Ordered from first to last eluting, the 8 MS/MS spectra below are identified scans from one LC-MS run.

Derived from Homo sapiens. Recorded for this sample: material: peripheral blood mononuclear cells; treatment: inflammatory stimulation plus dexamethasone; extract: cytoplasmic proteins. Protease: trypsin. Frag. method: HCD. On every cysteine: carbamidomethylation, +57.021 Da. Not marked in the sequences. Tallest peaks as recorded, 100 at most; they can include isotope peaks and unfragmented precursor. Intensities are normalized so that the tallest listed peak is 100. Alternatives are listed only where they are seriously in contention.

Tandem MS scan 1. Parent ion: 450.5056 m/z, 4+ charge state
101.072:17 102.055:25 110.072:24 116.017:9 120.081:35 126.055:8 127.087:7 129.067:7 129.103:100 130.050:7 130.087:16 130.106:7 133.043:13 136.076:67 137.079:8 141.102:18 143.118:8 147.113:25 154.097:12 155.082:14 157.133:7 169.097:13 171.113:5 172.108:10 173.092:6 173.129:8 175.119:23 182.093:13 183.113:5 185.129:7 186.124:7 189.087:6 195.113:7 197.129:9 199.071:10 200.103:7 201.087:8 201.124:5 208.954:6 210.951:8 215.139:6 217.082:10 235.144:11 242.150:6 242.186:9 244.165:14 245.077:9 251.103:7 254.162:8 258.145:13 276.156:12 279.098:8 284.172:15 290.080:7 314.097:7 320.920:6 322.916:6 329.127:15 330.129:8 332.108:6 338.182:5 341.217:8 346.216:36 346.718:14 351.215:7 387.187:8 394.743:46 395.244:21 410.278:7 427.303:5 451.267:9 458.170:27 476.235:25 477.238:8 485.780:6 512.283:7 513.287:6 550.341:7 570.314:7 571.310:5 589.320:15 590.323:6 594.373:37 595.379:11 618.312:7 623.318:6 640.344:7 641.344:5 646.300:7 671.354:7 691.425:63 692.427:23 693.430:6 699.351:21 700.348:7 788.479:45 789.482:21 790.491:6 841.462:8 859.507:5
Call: KLPACEIQAPPPRPPK
Probability correct: 99%
Modifications: only the fixed ones
Monoisotopic mass: 1797.9924 Da
Matched intensity: 50%
Backbone bonds with an ion: 10 of 15
Protein match: Protein THEMIS2 (THEMIS2, Q5TEJ8)
Protein positions: 541-556
Residues whose order the peaks leave open: K1-L2, P3-A4, C5-E6, I7-Q8, P12-R13
Annotation:
101.07	immonium Q
102.06	immonium E
129.10	y1-H2O
130.09	y1-NH3
130.11	y1-H2O 13C
133.04	immonium C(cam)
147.11	y1
171.11	y3 2+
197.13	b4-NH3 2+
242.19	b2
244.17	y2
329.13	int. PAC
341.22	y3
346.22	y6 2+
346.72	y6 2+ 13C
351.22	int. PPR
394.74	y7 2+
395.24	y7 2+ 13C
410.28	b4
458.17	int. PACE
485.78	y9-NH3 2+
594.37	y5
595.38	y5 13C
671.35	a6
691.43	y6
692.43	y6 13C
693.43	y6 13C2
699.35	b6
700.35	b6 13C
788.48	y7
789.48	y7 13C
790.49	y7 13C2
859.51	y8

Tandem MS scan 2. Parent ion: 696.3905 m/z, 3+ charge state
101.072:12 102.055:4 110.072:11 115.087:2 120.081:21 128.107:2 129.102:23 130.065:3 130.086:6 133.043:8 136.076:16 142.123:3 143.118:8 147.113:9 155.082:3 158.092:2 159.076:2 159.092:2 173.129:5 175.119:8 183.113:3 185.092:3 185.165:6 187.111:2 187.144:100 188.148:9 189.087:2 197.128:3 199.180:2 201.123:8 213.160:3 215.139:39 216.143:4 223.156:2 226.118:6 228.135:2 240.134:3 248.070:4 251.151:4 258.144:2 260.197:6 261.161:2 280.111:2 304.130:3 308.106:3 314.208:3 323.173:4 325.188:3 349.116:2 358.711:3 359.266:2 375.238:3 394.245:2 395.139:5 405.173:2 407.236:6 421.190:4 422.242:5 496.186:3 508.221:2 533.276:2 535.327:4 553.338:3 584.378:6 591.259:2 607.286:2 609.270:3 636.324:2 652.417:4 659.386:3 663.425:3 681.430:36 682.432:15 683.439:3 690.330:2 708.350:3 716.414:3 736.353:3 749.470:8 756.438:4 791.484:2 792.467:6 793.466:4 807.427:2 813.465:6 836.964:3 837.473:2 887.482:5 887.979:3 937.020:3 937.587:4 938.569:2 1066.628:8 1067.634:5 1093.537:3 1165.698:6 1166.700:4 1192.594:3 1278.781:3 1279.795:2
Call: TLVTSCFLVEKQPPQVLK
Probability correct: 99%
Modifications: only the fixed ones
Monoisotopic mass: 2086.1496 Da
Matched intensity: 74%
Backbone bonds with an ion: 12 of 17
Protein match: Signal transducer and activator of transcription 6 (STAT6, P42226)
Protein positions: 267-284
Residues whose order the peaks leave open: T1-L2, S5-F7, K11-Q12, P14-Q15
Annotation:
101.07	immonium Q
102.06	immonium E
120.08	immonium F
129.10	y1-H2O
130.09	y1-NH3
133.04	immonium C(cam)
147.11	y1
173.13	int. VT-CO
183.11	int. VT-H2O
185.17	int. LV-CO
187.14	a2
188.15	a2 13C
189.09	int. TS
197.13	b2-H2O
201.12	int. VT
213.16	int. LV
215.14	b2
216.14	b2 13C
226.12	int. QP
228.14	int. QV
240.13	int. EK-H2O
248.07	int. SC
258.14	int. EK
260.20	y2
261.16	int. FL
280.11	int. CF-CO
308.11	int. CF
314.21	b3
323.17	int. QPP
325.19	int. PQV
349.12	int. TSC
359.27	y3
395.14	int. SCF
421.19	int. CFL
422.24	int. PPQV
496.19	int. TSCF
508.22	int. SCFL
535.33	int. PPQVL
584.38	y5
681.43	y6
682.43	y6 13C
683.44	y6 13C2
792.47	y7-NH3
793.47	y7-NH3 13C
836.96	y14 2+
837.47	y14 2+ 13C
887.48	y15 2+
887.98	y15 2+ 13C
937.02	y16 2+
937.59	y8
1066.63	y9
1067.63	y9 13C
1165.70	y10
1166.70	y10 13C
1278.78	y11
1279.80	y11 13C

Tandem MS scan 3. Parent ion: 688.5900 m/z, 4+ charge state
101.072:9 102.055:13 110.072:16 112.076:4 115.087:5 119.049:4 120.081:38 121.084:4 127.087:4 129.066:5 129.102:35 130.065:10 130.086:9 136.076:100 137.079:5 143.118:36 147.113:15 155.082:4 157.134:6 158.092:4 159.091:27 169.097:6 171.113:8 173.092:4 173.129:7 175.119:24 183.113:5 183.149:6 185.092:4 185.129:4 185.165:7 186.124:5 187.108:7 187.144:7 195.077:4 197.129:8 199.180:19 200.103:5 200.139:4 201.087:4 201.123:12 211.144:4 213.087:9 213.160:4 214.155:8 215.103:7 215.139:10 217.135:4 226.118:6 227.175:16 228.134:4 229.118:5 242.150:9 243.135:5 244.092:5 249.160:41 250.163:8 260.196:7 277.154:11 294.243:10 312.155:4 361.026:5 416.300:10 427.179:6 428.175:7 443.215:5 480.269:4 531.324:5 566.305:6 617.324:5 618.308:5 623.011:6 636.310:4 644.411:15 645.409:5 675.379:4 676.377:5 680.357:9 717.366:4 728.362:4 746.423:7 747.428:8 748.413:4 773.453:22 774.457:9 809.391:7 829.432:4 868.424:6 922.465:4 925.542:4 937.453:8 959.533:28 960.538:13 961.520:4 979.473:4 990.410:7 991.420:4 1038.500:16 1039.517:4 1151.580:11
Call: YLAEWM[Oxidation]VHGYPSENVWELDLKR
Probability correct: 90%
Modifications: oxidation on M6
Monoisotopic mass: 2750.3163 Da
Matched intensity: 38%
Backbone bonds with an ion: 7 of 21
Protein match: Pyruvate dehydrogenase phosphatase regulatory subunit, mitochondrial (PDPR, Q8NCN5)
Protein positions: 398-419
Residues whose order the peaks leave open: Y1-L2, A3-V15, L20-K21
Annotation:
102.06	immonium E
110.07	immonium H
136.08	immonium Y
137.08	immonium Y 13C
158.09	y1-NH3
159.09	immonium W
175.12	y1
200.14	y3-NH3 2+
249.16	a2
250.16	a2 13C
277.15	b2
416.30	y3
428.18	int. PSEN
480.27	y7 2+
531.32	y4
644.41	y5
645.41	y5 13C
773.45	y6
774.46	y6 13C
959.53	y7
960.54	y7 13C

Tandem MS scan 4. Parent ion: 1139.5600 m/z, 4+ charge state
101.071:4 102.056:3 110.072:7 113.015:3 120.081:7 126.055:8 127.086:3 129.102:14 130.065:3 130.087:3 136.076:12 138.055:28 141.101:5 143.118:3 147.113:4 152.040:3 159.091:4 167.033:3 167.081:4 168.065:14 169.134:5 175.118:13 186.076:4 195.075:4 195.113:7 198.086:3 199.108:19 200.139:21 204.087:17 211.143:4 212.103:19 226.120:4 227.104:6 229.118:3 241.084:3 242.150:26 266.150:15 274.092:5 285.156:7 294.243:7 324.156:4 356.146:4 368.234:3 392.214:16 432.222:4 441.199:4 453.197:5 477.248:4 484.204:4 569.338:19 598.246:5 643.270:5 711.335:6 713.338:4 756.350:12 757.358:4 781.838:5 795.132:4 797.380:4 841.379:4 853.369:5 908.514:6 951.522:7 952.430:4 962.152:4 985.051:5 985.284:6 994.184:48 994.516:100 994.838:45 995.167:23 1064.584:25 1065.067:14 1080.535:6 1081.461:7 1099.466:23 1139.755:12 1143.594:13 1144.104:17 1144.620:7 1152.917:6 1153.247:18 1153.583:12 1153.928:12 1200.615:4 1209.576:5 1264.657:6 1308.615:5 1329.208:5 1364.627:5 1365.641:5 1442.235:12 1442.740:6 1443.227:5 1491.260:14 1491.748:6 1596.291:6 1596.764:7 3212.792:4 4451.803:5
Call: TPAWEQQEEPPAPNPPEEELSAPEQRPLQLEEPLEPSPLR
Probability correct: 90%
Modifications: none
Monoisotopic mass: 4554.2191 Da
Matched intensity: 48%
Backbone bonds with an ion: 15 of 39
Protein match: Apolipoprotein B receptor (APOBR, Q0VD83)
Protein positions: 1020-1059
Residues whose order the peaks leave open: T1-P2, A3-Q6, P10-A12, P13-N14, P16-E17, E19-L20, S21-A22, P23-E24, Q25-E32, P33-E35, P36-L39
Annotation:
101.07	immonium Q
102.06	immonium E
159.09	immonium W
175.12	y1
199.11	b2
242.15	a3
266.15	int. PPA
324.16	int. EPP
356.15	int. EEP
368.23	y3-NH3
453.20	int. EEPP
484.20	int. QEEP
569.34	y5
713.34	b6
841.38	b7
908.51	y8
951.52	y16 2+
952.43	b8-H2O
994.18	y26 3+
994.52	y26 3+ 13C
1064.58	y18 2+
1081.46	b9-H2O
1099.47	b9
1143.59	y20 2+
1144.10	y20 2+ 13C
1152.92	y31 3+
1153.25	y31 3+ 13C
1153.58	y31 3+ 13C2
1264.66	y22 2+
1329.21	y23 2+
1364.63	b12
1365.64	b12 13C
1442.24	y25 2+
1442.74	y25 2+ 13C
1596.29	y28 2+

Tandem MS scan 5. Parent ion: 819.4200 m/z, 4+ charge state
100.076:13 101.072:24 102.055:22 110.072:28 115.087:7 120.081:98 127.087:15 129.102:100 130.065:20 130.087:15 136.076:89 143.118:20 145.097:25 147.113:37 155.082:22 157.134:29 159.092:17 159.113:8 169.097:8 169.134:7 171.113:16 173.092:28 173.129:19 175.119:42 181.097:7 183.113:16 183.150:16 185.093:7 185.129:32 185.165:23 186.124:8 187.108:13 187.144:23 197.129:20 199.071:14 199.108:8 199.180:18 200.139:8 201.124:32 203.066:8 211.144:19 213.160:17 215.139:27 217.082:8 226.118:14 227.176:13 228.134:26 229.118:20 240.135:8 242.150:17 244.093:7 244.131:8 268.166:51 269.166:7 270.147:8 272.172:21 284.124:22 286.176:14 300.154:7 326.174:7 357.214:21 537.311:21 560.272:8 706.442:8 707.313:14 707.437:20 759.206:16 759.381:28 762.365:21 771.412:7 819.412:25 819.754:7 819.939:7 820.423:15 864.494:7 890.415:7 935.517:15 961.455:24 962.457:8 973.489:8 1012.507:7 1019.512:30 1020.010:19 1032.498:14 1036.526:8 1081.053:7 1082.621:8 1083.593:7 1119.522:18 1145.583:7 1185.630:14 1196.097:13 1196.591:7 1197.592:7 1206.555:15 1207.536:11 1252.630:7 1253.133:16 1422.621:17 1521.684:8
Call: ATLALDSVLTEEGKLLVVSESSAAQEQDKDK
Probability correct: 90%
Modifications: none
Monoisotopic mass: 3273.6828 Da
Matched intensity: 33%
Backbone bonds with an ion: 16 of 30
Protein match: A-kinase anchor protein 13 (AKAP13, Q12802)
Protein positions: 900-930
Residues whose order the peaks leave open: A1-T2, L5-V8, E12-V17, S19-E20, E26-D30
Annotation:
101.07	immonium Q
102.06	immonium E
129.10	y1-H2O
130.09	y1-NH3
145.10	a2
147.11	y1
155.08	b2-H2O
173.09	b2
187.11	y3-NH3 2+
244.13	y2-H2O
268.17	b3-H2O
286.18	b3
300.15	int. ALD
357.21	b4
560.27	y10 2+
762.37	y6
771.41	b8
890.42	y7
961.46	y8
962.46	y8 13C
973.49	y27 3+
1032.50	y9
1081.05	y20 2+
1119.52	y10
1145.58	y21 2+
1196.10	y22 2+
1196.59	y22 2+ 13C
1206.56	y11
1252.63	y23 2+
1253.13	y23 2+ 13C
1422.62	y13
1521.68	y14

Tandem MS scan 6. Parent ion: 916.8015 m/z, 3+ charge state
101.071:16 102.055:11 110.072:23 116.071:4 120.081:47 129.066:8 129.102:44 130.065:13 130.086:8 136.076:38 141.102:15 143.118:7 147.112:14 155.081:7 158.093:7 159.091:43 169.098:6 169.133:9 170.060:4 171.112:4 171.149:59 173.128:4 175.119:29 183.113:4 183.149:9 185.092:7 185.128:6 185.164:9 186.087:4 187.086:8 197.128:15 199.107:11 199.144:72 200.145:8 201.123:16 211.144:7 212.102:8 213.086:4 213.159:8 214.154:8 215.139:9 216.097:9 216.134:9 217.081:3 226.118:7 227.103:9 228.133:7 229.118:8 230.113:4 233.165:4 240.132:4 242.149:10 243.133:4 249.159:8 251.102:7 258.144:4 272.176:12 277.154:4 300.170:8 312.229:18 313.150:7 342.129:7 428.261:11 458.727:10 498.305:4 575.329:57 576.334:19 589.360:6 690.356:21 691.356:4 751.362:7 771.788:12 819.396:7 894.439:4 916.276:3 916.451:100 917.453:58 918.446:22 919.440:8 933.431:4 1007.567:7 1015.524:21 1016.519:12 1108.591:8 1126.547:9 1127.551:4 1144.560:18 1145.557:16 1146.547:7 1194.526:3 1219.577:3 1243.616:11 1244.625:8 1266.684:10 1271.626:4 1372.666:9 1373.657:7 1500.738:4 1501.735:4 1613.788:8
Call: VVLWGSDYSKLQEVEVPEDFGPVR
Probability correct: 99%
Modifications: none
Monoisotopic mass: 2747.3806 Da
Matched intensity: 58%
Backbone bonds with an ion: 15 of 23
Protein match: Echinoderm microtubule-associated protein-like 2 (EML2, O95834)
Protein positions: 318-341
Residues whose order the peaks leave open: G5-K10, G21-V23
Annotation:
101.07	immonium Q
102.06	immonium E
120.08	immonium F
136.08	immonium Y
155.08	int. GP
158.09	y1-NH3
159.09	immonium W
169.13	int. VP-CO
171.15	a2
175.12	y1
185.16	int. VL-CO
197.13	int. VP
199.11	int. PE-CO
199.14	b2
200.15	b2 13C
201.12	int. EV-CO
213.16	int. VL
214.15	int. LQ-CO
216.13	int. SK
227.10	int. PE
229.12	int. EV
242.15	int. LQ
251.10	int. YS
272.18	int. LW-CO
300.17	int. LW
312.23	b3
342.13	int. PED
428.26	y4
458.73	y8 2+
498.31	b4
575.33	y5
576.33	y5 13C
690.36	y6
691.36	y6 13C
819.40	y7
1015.52	y9
1016.52	y9 13C
1126.55	y10-H2O
1127.55	y10-H2O 13C
1144.56	y10
1145.56	y10 13C
1243.62	y11
1244.63	y11 13C
1372.67	y12
1500.74	y13
1501.74	y13 13C
1613.79	y14

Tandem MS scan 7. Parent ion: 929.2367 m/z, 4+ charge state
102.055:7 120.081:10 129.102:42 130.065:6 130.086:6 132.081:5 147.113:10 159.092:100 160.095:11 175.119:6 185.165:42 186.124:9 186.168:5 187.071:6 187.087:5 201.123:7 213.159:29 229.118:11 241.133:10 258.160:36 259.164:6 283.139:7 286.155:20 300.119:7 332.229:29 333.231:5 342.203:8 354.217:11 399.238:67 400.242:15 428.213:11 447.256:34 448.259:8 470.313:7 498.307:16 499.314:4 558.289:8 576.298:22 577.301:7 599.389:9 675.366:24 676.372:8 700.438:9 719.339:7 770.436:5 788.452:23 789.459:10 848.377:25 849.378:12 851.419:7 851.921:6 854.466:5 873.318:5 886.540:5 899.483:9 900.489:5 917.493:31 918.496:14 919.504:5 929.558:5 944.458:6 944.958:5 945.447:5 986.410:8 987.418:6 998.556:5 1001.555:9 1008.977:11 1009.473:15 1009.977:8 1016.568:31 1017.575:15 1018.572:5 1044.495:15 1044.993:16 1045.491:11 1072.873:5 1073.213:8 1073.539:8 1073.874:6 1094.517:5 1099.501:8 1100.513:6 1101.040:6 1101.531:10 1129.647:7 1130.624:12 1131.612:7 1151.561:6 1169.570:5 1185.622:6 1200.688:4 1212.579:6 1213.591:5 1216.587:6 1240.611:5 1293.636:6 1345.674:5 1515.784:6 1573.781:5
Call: LVWVPSDKSGFEPASLKEEVGEEAIVELVEN[Deamidated]GKK
Probability correct: 90%
Modifications: deamidation on N31
Monoisotopic mass: 3712.9087 Da
Matched intensity: 70%
Backbone bonds with an ion: 15 of 33
Protein match: Myosin-9 (MYH9, P35579)
Protein positions: 31-64
Residues whose order the peaks leave open: L1-V2, P5-E12, P13-V20, G21-E23, G32-K33
Annotation:
102.06	immonium E
120.08	immonium F
129.10	y1-H2O
130.09	y1-NH3
147.11	y1
159.09	immonium W
160.10	immonium W 13C
185.17	a2
186.12	int. GK
186.17	a2 13C
187.07	int. GE
201.12	int. SL
213.16	b2
229.12	int. EV
258.16	int. VW-CO
259.16	int. VW-CO 13C
286.16	int. VW
300.12	int. PSD
332.23	y3
333.23	y3 13C
342.20	int. IVE
399.24	b3
400.24	b3 13C
428.21	int. PSDK
447.26	y4
448.26	y4 13C
470.31	a4
498.31	b4
499.31	b4 13C
558.29	y5-H2O
576.30	y5
577.30	y5 13C
675.37	y6
676.37	y6 13C
770.44	y7-H2O
788.45	y7
789.46	y7 13C
899.48	y8-H2O
900.49	y8-H2O 13C
917.49	y8
918.50	y8 13C
919.50	y8 13C2
998.56	y9-H2O
1016.57	y9
1017.58	y9 13C
1018.57	y9 13C2
1072.87	y30 3+
1073.21	y30 3+ 13C
1073.54	y30 3+ 13C2
1073.87	y30 3+ 13C3
1129.65	y10
1200.69	y11
1345.67	b12
1515.78	y14

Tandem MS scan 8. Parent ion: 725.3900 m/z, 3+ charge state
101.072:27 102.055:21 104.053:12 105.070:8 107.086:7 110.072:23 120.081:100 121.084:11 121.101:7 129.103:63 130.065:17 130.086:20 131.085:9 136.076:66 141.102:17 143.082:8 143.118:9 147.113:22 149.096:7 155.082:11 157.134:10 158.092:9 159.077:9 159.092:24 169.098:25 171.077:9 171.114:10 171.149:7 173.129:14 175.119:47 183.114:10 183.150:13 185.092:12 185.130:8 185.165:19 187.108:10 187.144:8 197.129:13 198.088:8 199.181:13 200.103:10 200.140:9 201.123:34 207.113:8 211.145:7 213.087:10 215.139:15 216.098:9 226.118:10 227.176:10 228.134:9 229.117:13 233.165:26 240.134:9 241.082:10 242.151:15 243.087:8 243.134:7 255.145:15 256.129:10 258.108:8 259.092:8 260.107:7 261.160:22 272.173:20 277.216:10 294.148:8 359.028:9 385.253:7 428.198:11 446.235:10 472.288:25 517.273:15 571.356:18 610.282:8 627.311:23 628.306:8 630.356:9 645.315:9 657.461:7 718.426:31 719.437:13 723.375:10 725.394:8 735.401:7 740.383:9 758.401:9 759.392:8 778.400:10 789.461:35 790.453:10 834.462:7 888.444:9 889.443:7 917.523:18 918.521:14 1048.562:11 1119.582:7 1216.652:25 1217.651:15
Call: QASSGTIILSPAMQAFVSLPR
Probability correct: 99%
Modifications: none
Monoisotopic mass: 2173.1565 Da
Matched intensity: 35%
Backbone bonds with an ion: 13 of 20
Protein match: Nck-associated protein 1-like (NCKAP1L, P55160)
Protein positions: 800-820
Residues whose order the peaks leave open: Q1-A2, S3-I7, L9-S10, P11-A12
Annotation:
101.07	a1
104.05	immonium M
120.08	immonium F
121.08	immonium F 13C
158.09	y1-NH3
175.12	y1
200.10	b2
228.13	y4-NH3 2+
255.15	y2-NH3
256.13	int. SPA
272.17	y2
385.25	y3
428.20	int. PAMQ
472.29	y4
571.36	y5
627.31	b7-H2O
645.32	b7
718.43	y6
725.39	prec 3+
758.40	b8
789.46	y7
917.52	y8
918.52	y8 13C
1048.56	y9
1216.65	y11
1217.65	y11 13C